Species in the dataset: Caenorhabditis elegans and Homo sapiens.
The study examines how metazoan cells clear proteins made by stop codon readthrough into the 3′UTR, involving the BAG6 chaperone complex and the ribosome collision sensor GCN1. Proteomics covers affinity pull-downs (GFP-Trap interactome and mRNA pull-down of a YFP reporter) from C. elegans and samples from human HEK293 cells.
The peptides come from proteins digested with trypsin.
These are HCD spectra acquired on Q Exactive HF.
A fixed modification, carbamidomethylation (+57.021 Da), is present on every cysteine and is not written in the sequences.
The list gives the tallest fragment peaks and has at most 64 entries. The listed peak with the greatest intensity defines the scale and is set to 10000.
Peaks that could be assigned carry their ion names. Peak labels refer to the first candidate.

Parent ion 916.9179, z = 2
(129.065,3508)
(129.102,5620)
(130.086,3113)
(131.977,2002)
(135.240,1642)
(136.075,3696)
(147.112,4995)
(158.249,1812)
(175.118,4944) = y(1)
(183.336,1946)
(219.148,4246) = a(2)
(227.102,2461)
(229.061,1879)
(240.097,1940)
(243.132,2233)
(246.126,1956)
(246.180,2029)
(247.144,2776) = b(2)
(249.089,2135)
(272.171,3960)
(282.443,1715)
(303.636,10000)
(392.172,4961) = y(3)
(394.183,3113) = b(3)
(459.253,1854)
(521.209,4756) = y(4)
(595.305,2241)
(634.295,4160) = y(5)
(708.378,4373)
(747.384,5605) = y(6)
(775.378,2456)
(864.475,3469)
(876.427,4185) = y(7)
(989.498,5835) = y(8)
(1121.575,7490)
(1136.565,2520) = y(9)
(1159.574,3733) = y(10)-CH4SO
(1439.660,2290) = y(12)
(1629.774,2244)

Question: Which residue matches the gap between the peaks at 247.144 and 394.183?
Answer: The residue matching the gap of 147.039 is methionine (M) with oxidation, residue mass 147.035.

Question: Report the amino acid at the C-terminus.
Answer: The residue is arginine (R).

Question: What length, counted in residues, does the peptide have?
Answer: Its length is 15 residues.

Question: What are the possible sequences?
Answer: VFM[+15.9949]TDSM[+15.9949]LELLECGR - fairly high, 90%

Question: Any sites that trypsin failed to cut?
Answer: It has none.

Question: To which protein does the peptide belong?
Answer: Unconventional myosin-XIX (MYO19, Q96H55, Homo sapiens), residues 743 to 757.

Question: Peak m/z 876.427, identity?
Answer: The peak at m/z 876.427 is y(7): the last 7 residues (ELLECGR), charge 1+.

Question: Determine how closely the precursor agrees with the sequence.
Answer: theoretical_mz=916.9150; error=+3.2 ppm.